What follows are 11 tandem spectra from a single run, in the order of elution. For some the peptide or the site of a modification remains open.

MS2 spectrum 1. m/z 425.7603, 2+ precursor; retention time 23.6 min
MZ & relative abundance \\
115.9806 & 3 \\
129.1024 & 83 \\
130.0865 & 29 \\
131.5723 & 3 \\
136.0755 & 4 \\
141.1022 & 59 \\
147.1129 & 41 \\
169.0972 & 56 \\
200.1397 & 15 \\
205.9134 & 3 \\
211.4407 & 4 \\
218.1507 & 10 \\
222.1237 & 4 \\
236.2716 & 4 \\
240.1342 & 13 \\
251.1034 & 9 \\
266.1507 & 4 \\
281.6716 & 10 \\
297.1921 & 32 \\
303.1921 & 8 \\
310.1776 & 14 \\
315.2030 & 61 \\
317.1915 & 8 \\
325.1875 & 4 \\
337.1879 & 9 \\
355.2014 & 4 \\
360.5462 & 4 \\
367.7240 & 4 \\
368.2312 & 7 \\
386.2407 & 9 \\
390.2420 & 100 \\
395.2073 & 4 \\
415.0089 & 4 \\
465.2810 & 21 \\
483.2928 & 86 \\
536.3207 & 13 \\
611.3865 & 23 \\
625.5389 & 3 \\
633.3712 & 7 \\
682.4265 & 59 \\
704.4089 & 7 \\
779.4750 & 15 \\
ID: APAKPAPAK (confident, 99%)
Theoretical neutral mass: 849.5072 Da
Mass error: -1.4 ppm
Share of listed intensity explained: 90%
Fragment ions:
* 390.24 = y8++
* 483.29 = y5
* 129.10 = y1-H2O
* 315.20 = y3
* 682.43 = y7
* 141.10 = a2
* 169.10 = b2
* 147.11 = y1
* 297.19 = y3-H2O
* 130.09 = y1-NH3
* 611.39 = y6
* 465.28 = b5
* 200.14 = y2-H2O
* 779.48 = y8
* 536.32 = b6
* 240.13 = b3
* 218.15 = y2
* 337.19 = internal PAPA
* 386.24 = y4
* 317.19 = b7++
* 368.23 = b4
* 633.37 = b7
* 704.41 = b8
* 222.12 = b3-H2O
* 266.15 = internal PAP

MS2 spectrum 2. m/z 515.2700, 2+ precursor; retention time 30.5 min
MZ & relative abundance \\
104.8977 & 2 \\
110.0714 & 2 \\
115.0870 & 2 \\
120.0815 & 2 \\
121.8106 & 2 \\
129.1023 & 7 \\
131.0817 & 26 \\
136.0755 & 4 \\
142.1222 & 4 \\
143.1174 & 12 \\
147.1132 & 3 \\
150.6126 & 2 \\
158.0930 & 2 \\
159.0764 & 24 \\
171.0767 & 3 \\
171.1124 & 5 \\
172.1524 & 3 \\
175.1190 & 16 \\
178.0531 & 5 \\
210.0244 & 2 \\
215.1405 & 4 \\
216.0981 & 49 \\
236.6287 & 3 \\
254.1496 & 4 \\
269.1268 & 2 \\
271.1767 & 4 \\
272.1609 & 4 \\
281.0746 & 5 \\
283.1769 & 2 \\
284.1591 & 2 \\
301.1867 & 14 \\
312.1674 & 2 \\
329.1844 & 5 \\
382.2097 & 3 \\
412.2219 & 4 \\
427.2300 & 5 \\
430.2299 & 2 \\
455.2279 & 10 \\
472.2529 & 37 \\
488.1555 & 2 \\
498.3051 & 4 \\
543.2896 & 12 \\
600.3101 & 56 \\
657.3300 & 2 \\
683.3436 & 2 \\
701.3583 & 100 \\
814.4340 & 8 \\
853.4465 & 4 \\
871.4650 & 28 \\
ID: SAGLTGAPAER (confident, 99%)
Theoretical neutral mass: 1028.5251 Da
Mass error: +0.4 ppm
Share of listed intensity explained: 84%
Fragment ions:
* 701.36 = y7
* 600.31 = y6
* 216.10 = b3
* 472.25 = y4
* 871.47 = y9
* 131.08 = a2
* 159.08 = b2
* 175.12 = y1
* 301.19 = a4
* 543.29 = y5
* 143.12 = internal GL-CO
* 455.23 = y4-NH3
* 329.18 = b4
* 427.23 = y9-H2O++
* 171.11 = internal GL
* 853.45 = y9-H2O
* 254.15 = internal GLT-H2O
* 272.16 = internal GLT
* 412.22 = b5-H2O
* 215.14 = internal LT
* 430.23 = b5
* 683.34 = y7-H2O
* 158.09 = y1-NH3

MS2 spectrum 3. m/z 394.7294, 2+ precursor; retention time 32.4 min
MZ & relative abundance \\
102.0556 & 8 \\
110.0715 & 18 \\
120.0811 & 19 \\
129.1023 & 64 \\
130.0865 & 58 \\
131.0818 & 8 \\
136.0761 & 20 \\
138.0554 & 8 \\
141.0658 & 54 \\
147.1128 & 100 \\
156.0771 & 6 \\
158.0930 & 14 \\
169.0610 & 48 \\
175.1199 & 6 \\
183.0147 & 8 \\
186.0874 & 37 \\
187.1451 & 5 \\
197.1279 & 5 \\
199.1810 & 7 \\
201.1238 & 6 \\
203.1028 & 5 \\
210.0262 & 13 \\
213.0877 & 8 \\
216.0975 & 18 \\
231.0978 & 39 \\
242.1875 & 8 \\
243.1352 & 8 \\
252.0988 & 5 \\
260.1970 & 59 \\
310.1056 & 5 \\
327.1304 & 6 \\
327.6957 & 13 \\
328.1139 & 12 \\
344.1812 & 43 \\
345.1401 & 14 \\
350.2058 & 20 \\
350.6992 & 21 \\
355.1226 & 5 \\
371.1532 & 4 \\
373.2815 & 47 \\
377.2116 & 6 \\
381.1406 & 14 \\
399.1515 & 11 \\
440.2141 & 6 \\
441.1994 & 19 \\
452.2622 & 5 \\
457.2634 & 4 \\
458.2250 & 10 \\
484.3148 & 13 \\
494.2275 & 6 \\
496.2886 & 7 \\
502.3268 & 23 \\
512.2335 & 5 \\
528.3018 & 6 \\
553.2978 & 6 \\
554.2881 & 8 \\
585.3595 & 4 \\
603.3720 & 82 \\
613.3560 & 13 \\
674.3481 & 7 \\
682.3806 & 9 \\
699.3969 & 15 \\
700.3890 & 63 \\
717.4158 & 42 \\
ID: ANTELLK (confident, 99%)
Theoretical neutral mass: 787.4440 Da
Mass error: +0.4 ppm
Share of listed intensity explained: 71%
Fragment ions:
* 147.11 = y1
* 603.37 = y5
* 129.10 = y1-H2O
* 700.39 = y6-NH3
* 260.20 = y2
* 130.09 = y1-NH3
* 169.06 = b2-NH3
* 373.28 = y3
* 344.18 = internal TEL
* 717.42 = y6
* 231.10 = internal TE
* 186.09 = b2
* 502.33 = y4
* 350.70 = y6-NH3++
* 350.21 = y6-H2O++
* 216.10 = internal NT
* 158.09 = a2
* 345.14 = internal NTE
* 484.31 = y4-H2O
* 399.15 = b4-NH3
* 458.23 = internal NTEL
* 102.06 = imm E
* 242.19 = y2-H2O
* 243.14 = internal EL
* 213.09 = internal TE-H2O
* 327.13 = internal NTE-H2O
* 512.23 = b5-NH3
* 203.10 = internal TE-CO
* 585.36 = y5-H2O
* 457.26 = internal TELL

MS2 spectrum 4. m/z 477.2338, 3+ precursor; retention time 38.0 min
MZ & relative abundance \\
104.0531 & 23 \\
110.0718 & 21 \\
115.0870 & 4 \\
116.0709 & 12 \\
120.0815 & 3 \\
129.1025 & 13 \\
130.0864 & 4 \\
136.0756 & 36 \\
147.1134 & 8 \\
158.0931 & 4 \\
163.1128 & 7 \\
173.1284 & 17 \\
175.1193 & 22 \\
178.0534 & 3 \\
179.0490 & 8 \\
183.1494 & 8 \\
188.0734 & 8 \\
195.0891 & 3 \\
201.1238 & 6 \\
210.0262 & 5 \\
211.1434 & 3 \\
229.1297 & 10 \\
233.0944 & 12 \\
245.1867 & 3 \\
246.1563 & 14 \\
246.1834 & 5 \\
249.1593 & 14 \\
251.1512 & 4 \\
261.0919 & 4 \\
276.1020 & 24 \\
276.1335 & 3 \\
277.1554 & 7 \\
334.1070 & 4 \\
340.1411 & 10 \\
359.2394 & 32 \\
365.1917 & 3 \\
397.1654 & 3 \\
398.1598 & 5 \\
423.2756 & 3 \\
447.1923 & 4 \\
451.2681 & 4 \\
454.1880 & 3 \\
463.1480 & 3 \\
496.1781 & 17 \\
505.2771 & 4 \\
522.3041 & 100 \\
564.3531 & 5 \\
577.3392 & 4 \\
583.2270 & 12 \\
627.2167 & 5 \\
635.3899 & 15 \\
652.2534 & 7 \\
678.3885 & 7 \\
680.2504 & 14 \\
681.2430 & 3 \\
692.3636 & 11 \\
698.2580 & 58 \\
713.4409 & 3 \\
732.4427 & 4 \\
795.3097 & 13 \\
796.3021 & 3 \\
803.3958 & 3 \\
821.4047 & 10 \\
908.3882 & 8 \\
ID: AMHGGEDPLYIAR (confident, 99%)
Theoretical neutral mass: 1428.6820 Da
Mass error: -1.7 ppm
Share of listed intensity explained: 64%
Fragment ions:
* 522.30 = y4
* 698.26 = b7
* 136.08 = imm Y
* 359.24 = y3
* 104.05 = imm M
* 175.12 = y1
* 110.07 = imm H
* 635.39 = y5
* 246.16 = y2
* 680.25 = b7-H2O
* 249.16 = internal LY-CO
* 795.31 = b8
* 583.23 = b6
* 229.13 = y2-NH3
* 340.14 = b3
* 183.15 = internal PL-CO
* 908.39 = b9
* 277.16 = internal LY
* 398.16 = b8++
* 732.44 = y6
* 158.09 = y1-NH3
* 505.28 = y4-NH3
* 397.17 = b4
* 195.09 = internal HG
* 211.14 = internal PL
* 454.19 = b5
Apparently also in the isolation window: MEDSMLVK (2+), giving y1 147.11, y2 246.18, b2 261.09, b4 463.15, y5 577.34, y6 692.36, y7 821.40

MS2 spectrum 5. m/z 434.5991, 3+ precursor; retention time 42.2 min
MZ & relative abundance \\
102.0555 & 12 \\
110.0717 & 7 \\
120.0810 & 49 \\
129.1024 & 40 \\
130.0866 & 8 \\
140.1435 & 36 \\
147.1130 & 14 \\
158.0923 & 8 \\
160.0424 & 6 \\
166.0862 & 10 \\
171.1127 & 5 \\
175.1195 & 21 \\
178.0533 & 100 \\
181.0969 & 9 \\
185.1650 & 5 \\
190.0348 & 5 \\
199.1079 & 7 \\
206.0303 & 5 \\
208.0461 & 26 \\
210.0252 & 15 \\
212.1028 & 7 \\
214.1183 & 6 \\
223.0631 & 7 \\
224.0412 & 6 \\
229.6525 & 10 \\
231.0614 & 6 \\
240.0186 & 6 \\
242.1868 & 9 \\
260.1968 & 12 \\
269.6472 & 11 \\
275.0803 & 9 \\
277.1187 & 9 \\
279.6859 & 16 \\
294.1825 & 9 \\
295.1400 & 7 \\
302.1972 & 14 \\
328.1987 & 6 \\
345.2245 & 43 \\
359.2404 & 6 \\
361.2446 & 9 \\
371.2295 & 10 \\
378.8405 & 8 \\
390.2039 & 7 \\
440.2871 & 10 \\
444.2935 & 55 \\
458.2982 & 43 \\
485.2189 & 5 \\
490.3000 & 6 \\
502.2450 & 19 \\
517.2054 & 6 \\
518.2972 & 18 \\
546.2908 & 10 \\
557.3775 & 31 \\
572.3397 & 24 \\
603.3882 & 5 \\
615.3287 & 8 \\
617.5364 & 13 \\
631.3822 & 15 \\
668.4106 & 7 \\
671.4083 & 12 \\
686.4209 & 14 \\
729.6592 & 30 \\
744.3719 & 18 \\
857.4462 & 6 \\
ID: LKEFIVNPTLK (confident, 99%)
Theoretical neutral mass: 1300.7755 Da
Mass error: -0.0 ppm
Share of listed intensity explained: 32%
Fragment ions:
* 120.08 = imm F
* 458.30 = y4
* 129.10 = y1-H2O
* 572.34 = y5
* 518.30 = b4
* 631.38 = b5
* 147.11 = y1
* 260.20 = y2
* 671.41 = y6
* 102.06 = imm E
* 440.29 = y4-H2O
* 371.23 = b3
* 229.65 = y4++
* 242.19 = b2
* 361.24 = y3
* 130.09 = y1-NH3
* 390.20 = internal EFI
* 490.30 = a4
* 603.39 = a5
Apparently also in the isolation window: KVNC(cam)LEIVGLR (3+), giving y1 175.12, y3 345.22, y4 444.29, b4 502.25, y5 557.38, b5 615.33, y6 686.42, b6 744.37

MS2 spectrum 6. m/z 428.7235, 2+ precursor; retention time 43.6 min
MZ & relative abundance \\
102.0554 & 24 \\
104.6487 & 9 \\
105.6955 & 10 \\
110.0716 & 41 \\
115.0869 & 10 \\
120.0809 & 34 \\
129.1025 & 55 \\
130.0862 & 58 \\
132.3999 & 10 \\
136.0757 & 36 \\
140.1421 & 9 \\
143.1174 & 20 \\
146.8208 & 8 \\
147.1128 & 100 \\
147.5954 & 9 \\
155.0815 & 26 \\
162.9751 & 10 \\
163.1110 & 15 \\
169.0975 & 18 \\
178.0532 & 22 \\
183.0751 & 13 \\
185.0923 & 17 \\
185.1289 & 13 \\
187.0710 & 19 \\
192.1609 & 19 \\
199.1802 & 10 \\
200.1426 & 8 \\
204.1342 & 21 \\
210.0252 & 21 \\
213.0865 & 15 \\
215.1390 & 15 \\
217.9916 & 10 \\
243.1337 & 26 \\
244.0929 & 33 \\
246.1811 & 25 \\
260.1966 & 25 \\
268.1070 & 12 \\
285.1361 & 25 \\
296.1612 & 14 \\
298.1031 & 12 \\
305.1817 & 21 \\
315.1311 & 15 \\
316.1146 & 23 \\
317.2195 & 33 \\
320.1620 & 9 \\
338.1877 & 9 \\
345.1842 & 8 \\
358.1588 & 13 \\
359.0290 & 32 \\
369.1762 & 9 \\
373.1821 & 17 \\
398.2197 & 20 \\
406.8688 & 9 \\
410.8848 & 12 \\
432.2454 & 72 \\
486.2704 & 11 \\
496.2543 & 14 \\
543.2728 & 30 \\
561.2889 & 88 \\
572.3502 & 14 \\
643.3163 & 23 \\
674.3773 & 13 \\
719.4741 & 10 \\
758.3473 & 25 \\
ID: (pyro)-QALEDAVK (confident, 99%)
Theoretical neutral mass: 855.4338 Da
Mass error: -1.6 ppm
Share of listed intensity explained: 43%
Fragment ions:
* 147.11 = y1
* 561.29 = y5
* 432.25 = y4
* 130.09 = y1-NH3
* 129.10 = y1-H2O
* 317.22 = y3
* 543.27 = y5-H2O
* 155.08 = a2
* 246.18 = y2
* 102.06 = imm E
* 316.11 = internal EDA
* 296.16 = b3
* 358.16 = internal LED
* 183.08 = b2
* 674.38 = y6
* 298.10 = internal EDA-H2O

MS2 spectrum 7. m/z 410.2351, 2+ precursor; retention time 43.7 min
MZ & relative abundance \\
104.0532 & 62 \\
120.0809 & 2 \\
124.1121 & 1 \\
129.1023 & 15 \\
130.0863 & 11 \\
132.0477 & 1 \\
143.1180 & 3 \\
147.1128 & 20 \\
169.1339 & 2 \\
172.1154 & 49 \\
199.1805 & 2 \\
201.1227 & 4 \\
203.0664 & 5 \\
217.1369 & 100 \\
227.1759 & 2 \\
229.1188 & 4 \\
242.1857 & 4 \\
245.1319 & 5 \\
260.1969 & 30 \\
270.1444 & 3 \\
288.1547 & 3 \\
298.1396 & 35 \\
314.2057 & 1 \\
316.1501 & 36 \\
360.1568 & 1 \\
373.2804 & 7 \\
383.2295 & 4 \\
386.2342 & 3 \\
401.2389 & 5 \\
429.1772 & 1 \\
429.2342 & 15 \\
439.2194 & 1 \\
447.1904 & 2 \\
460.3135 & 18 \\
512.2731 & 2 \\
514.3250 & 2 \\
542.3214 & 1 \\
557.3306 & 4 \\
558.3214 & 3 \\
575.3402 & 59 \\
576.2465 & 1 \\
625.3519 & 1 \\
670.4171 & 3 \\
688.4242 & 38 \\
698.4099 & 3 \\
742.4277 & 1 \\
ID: MIDSLLK (confident, 99%)
Theoretical neutral mass: 818.4572 Da
Mass error: -1.9 ppm
Share of listed intensity explained: 84%
Fragment ions:
* 217.14 = a2
* 104.05 = imm M
* 575.34 = y5
* 688.42 = y6
* 316.15 = internal IDS
* 298.14 = internal IDS-H2O
* 260.20 = y2
* 147.11 = y1
* 460.31 = y4
* 429.23 = internal IDSL
* 129.10 = y1-H2O
* 130.09 = y1-NH3
* 373.28 = y3
* 203.07 = internal DS
* 245.13 = b2
* 242.19 = y2-H2O
* 201.12 = internal SL
* 229.12 = internal ID
* 557.33 = y5-H2O
* 670.42 = y6-H2O
* 199.18 = internal LL-CO
* 227.18 = internal LL
* 447.19 = b4
* 314.21 = internal SLL
* 360.16 = b3
* 429.18 = b4-H2O

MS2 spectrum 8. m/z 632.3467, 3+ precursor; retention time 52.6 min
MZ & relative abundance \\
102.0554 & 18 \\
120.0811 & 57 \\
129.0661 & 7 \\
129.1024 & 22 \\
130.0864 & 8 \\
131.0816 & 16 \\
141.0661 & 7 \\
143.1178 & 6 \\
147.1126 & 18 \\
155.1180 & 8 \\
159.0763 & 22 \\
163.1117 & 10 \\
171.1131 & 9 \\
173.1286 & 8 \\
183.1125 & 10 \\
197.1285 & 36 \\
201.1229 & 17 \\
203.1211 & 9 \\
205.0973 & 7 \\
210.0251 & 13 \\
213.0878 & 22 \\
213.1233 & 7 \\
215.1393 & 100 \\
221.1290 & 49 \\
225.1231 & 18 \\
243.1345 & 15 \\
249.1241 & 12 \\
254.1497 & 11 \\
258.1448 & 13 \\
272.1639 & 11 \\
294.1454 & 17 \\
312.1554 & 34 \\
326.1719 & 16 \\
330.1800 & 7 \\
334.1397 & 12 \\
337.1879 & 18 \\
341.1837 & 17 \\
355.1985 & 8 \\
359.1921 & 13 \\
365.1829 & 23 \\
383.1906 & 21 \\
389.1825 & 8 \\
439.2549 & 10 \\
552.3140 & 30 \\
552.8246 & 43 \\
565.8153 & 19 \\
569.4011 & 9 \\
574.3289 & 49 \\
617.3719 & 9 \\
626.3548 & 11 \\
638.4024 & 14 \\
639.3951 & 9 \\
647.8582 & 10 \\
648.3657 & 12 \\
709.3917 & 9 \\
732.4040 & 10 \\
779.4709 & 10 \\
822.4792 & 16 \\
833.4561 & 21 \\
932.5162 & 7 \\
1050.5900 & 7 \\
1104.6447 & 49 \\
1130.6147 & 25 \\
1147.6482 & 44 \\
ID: no peptide assigned

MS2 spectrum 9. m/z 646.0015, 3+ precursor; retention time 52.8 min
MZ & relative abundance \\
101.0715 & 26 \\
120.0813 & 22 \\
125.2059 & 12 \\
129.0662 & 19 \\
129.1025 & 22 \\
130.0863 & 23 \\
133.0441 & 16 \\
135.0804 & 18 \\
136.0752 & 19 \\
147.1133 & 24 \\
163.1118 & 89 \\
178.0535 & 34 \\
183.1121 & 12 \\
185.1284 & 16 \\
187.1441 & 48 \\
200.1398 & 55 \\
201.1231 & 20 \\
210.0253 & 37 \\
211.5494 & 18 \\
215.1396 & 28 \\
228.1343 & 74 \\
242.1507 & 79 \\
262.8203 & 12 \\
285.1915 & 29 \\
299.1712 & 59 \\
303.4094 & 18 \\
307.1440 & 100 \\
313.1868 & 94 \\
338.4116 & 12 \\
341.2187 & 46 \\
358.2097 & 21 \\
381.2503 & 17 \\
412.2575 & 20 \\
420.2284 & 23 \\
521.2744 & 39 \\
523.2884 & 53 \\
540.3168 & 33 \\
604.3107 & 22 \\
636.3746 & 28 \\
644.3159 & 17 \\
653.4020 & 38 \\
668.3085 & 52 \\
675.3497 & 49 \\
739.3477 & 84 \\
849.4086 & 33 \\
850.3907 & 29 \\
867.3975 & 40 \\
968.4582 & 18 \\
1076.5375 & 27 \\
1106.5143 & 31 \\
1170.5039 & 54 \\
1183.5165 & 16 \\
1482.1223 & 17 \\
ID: AGIAINLIDSTQAM(ox)TIC(cam)K (confident, 99%)
Theoretical neutral mass: 1934.9805 Da
Mass error: +1.1 ppm
Share of listed intensity explained: 76%
Fragment ions:
* 307.14 = y2
* 313.19 = b4
* 739.35 = y6
* 242.15 = b3
* 228.13 = internal IN
* 299.17 = internal AIN
* 200.14 = internal IN-CO
* 1170.50 = y10
* 523.29 = b6-NH3
* 668.31 = y5
* 675.35 = y6-CH4SO
* 187.14 = internal TI-CO
* 341.22 = internal INL
* 867.40 = y7
* 521.27 = y4
* 653.40 = b7
* 849.41 = y7-H2O
* 540.32 = b6
* 1106.51 = y10-CH4SO
* 285.19 = a4
* 850.39 = y7-NH3
* 215.14 = internal TI
* 636.37 = b7-NH3
* 101.07 = a2
* 147.11 = y1
* 130.09 = y1-NH3
* 420.23 = y3
* 604.31 = y5-CH4SO
* 129.10 = y1-H2O
* 412.26 = internal IAIN
* 129.07 = b2
* 968.46 = y8
* 185.13 = internal IA
* 133.04 = imm C(cam)

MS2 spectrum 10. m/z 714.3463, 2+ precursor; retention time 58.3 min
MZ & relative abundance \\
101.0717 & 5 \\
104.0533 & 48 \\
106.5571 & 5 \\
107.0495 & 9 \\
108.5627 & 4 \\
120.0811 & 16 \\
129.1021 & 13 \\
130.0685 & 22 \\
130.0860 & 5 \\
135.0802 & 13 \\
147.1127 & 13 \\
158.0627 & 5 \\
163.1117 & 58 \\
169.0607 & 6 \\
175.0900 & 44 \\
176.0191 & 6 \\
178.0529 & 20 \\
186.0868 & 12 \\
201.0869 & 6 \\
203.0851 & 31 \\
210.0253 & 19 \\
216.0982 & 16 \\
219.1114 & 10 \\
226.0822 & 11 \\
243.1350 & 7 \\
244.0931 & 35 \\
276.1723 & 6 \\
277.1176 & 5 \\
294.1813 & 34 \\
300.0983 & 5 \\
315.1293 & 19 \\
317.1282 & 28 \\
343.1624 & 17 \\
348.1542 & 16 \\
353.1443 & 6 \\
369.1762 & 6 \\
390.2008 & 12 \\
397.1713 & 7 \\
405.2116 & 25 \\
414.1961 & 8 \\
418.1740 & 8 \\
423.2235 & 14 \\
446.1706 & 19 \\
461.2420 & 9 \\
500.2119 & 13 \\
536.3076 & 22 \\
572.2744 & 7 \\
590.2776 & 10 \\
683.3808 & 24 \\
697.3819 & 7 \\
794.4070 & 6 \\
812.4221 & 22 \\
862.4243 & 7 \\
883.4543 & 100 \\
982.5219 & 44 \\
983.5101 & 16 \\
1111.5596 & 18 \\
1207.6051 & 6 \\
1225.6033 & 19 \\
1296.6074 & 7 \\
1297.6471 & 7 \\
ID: MANEVAEFLEFK (confident, 99%)
Theoretical neutral mass: 1426.6803 Da
Mass error: -1.5 ppm
Share of listed intensity explained: 73%
Fragment ions:
* 883.45 = y7
* 104.05 = imm M
* 175.09 = a2
* 982.52 = y8
* 244.09 = internal NE
* 294.18 = y2
* 203.09 = b2
* 317.13 = b3
* 405.21 = y3-H2O
* 683.38 = y5
* 812.42 = y6
* 536.31 = y4
* 446.17 = b4
* 315.13 = internal ANE
* 1225.60 = y10
* 1111.56 = y9
* 343.16 = internal NEV
* 216.10 = internal NE-CO
* 120.08 = imm F
* 348.15 = internal AEF
* 423.22 = y3
* 147.11 = y1
* 129.10 = y1-H2O
* 390.20 = internal EFL
* 186.09 = internal AN
* 226.08 = internal NE-H2O
* 461.24 = internal AEFL
* 414.20 = internal ANEV
* 418.17 = a4
* 243.14 = internal LE
* 201.09 = internal AE
* 276.17 = y2-H2O
* 794.41 = y6-H2O
* 1207.61 = y10-H2O
* 277.12 = internal EF
* 130.09 = y1-NH3
* 300.10 = b3-NH3

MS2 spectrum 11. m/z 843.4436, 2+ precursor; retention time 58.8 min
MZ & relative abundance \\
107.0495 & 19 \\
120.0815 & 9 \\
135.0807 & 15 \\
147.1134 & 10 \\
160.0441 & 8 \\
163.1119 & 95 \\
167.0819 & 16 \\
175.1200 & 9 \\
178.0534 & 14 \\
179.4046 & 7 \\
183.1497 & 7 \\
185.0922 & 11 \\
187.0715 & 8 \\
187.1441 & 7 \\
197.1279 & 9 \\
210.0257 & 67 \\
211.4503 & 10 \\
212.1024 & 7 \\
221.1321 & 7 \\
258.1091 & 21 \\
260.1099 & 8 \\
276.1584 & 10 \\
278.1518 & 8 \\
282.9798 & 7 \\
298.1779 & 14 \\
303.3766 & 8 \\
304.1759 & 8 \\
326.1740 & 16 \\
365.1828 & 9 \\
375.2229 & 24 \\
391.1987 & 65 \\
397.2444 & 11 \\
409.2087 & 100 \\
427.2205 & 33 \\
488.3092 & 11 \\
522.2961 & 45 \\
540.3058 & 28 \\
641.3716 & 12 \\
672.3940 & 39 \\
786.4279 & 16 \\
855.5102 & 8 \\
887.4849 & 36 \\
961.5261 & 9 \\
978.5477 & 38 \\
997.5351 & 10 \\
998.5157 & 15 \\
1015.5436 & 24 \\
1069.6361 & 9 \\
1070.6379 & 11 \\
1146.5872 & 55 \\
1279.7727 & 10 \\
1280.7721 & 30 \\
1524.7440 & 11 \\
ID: (pyro)-QITTLMQTNPSIVEK (confident, 99%)
Theoretical neutral mass: 1684.8706 Da
Mass error: +1.2 ppm
Share of listed intensity explained: 48%
Fragment ions:
* 409.21 = b4-H2O
* 1146.59 = y10
* 522.30 = b5-H2O
* 672.39 = y6
* 887.48 = y8
* 427.22 = b4
* 540.31 = b5
* 375.22 = y3
* 1015.54 = y9
* 167.08 = internal PS-H2O
* 326.17 = b3
* 998.52 = y9-NH3
* 298.18 = a3
* 185.09 = internal PS
* 488.31 = y4
* 397.24 = internal PSIV
* 997.54 = y9-H2O
* 276.16 = y2
* 147.11 = y1
* 197.13 = a2
* 212.10 = internal NP

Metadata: The proteins underwent trypsin digestion. Spectra were recorded on Q Exactive using HCD fragmentation.